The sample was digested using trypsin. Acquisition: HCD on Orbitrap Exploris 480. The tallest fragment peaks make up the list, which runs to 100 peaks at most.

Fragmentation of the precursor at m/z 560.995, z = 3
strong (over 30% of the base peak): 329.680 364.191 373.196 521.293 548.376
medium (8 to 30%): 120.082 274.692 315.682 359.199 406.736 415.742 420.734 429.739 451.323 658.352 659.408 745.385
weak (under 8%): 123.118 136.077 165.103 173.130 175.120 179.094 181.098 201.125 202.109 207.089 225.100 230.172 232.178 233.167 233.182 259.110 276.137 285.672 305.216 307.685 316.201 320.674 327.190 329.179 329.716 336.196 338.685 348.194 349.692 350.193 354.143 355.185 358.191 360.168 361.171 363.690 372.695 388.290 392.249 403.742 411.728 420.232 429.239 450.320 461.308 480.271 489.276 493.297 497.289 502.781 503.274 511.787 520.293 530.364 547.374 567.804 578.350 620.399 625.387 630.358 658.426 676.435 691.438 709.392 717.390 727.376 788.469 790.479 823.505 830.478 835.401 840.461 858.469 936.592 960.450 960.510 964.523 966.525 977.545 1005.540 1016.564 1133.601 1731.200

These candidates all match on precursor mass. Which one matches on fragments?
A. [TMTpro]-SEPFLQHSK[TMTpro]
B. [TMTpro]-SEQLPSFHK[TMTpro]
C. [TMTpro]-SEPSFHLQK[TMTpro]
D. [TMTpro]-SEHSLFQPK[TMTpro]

The answer is D, [TMTpro]-SEHSLFQPK[TMTpro]. Matches (b and y ions) = 3 for A, 3 for B, 3 for C and 17 for D.

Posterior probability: 99%
Ions assigned:
mz,ion
120.082,immonium F
173.130,int(SL-28)
201.125,int(SL)
207.089,int(HS-18)
225.100,int(HS)
274.692,y2(2+)
276.137,int(FQ)
305.216,whole tag
320.674,b3-18(2+)
329.680,b3(2+)
348.194,int(SLF)
354.143,int(EHS)
364.191,b4-18(2+)
373.196,b4(2+)
392.249,b1
403.742,y4-17(2+)
420.734,b5-18(2+)
429.739,b5(2+)
451.323,y1
493.297,a2
503.274,b6(2+)
521.293,b2
530.364,y2-18
548.376,y2
630.358,a3
658.352,b3
658.426,y3-18
659.408,y3-17
676.435,y3
717.390,a4
727.376,b4-18
745.385,b4
823.505,y4
830.478,a5
840.461,b5-18
858.469,b5
936.592,y5
977.545,a6
1005.540,b6
1133.601,b7